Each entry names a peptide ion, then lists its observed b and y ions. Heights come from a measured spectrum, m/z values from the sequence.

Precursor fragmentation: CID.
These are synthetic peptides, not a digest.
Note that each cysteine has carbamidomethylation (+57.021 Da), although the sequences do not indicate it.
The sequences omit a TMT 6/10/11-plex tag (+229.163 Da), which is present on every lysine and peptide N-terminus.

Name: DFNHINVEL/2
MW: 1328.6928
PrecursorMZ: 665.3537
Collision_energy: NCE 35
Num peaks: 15
261.145 1 y2
345.197 1 b1
372.187 9 b4++
428.729 11 b5++
474.256 2 y4
485.751 61 b6++
535.285 70 b7++
587.340 2 y5
599.806 100 b8++
606.308 4 b3
724.399 1 y6
743.367 11 b4
856.451 21 b5
970.494 3 b6
1069.563 1 b7

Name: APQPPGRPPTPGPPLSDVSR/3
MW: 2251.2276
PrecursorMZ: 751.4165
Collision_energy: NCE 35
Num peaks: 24
301.207 14 b1
361.219 11 y3
435.738 1 y8++
467.277 11 b7++
526.319 11 b3
614.854 5 b10++
660.351 6 y13++
691.891 4 b12++
720.424 3 b5
740.417 2 b13++
766.913 3 y15++
777.446 1 b6
815.439 4 y16++
845.486 2 b15++
863.965 27 y17++
870.468 1 y8
889.002 2 b16++
933.547 1 b7
946.515 41 b17++
976.521 100 y19++
996.049 4 b18++
1024.542 6 y10
1039.565 7 b19++
1319.695 7 y13

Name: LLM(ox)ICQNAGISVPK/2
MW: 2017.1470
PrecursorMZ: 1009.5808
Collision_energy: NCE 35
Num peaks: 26
343.254 5 b1
376.276 10 y1
456.338 8 b2
473.328 100 y2
572.397 6 y3
603.374 6 b3
659.429 19 y4
716.458 7 b4
772.513 9 y5
781.915 1 y12++
829.534 11 y6
838.457 2 y13++
876.488 6 b5
900.572 8 y7
1014.615 2 y8
1118.590 5 b7
1142.673 3 y9
1189.627 7 b8
1246.649 4 b9
1302.704 8 y10
1359.733 16 b10
1415.788 5 y11
1446.765 9 b11
1545.833 15 b12
1562.823 2 y12
1675.907 2 y13